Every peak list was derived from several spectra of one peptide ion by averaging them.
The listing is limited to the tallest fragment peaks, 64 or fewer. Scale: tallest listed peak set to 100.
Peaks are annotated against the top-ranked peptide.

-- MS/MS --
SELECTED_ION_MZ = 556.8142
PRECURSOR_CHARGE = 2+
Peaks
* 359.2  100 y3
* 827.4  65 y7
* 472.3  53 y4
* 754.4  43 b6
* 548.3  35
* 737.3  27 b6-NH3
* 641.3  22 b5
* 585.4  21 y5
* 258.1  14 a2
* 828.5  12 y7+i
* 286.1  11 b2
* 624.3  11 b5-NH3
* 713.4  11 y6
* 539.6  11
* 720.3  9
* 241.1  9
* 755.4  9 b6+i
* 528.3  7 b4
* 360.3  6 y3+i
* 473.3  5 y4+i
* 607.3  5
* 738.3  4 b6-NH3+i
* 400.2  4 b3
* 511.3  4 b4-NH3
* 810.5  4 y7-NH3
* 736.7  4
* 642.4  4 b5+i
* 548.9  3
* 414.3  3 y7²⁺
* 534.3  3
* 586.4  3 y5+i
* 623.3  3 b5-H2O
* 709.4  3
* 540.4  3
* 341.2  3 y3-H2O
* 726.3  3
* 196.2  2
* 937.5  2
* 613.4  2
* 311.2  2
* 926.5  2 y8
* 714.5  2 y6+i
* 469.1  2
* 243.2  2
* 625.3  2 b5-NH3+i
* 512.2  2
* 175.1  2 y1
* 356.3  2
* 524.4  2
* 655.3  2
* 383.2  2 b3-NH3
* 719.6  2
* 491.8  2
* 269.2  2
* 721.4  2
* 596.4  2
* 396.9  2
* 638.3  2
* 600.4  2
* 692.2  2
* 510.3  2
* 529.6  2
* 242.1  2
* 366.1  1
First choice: WVNQLLPSR
Posterior probability: 99%
Mods: none
Calculated monoisotopic mass: 1111.6138 Da
Bonds covered: 7 of 8

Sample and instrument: organism=Schizosaccharomyces pombe. Fragmentation = CID. The fragment scans are low resolution (about ±0.5 m/z).